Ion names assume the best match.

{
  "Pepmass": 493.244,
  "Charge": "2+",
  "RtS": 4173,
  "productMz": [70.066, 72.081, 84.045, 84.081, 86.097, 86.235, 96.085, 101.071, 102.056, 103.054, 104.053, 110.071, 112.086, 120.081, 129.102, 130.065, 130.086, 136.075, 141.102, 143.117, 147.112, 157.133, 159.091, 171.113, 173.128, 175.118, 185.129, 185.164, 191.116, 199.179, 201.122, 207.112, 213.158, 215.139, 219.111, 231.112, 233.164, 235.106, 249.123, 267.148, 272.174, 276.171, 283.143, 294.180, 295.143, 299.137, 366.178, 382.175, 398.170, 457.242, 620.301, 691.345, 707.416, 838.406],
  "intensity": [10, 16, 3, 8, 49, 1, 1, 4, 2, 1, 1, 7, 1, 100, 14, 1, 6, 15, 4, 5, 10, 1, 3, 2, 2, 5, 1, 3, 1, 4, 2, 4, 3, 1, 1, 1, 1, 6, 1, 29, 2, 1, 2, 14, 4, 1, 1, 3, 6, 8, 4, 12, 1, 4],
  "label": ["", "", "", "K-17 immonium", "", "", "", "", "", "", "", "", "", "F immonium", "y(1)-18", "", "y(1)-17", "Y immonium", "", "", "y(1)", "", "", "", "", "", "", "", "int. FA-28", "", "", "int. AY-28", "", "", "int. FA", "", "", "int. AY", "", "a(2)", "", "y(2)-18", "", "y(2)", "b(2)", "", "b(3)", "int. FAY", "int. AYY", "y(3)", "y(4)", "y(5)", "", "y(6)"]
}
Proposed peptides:
* FFAYYFK, probability 0.99
Mods: none | Elemental formula: C54H64N8O10 | Calculated monoisotopic mass: 984.4745 Da | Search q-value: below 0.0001 | Order taken from the database: none

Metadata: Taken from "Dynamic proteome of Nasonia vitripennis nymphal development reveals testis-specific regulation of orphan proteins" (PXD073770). Sample from Nasonia vitripennis. Digestion of the proteins employed trypsin. Acquisition instrument: Q Exactive HF.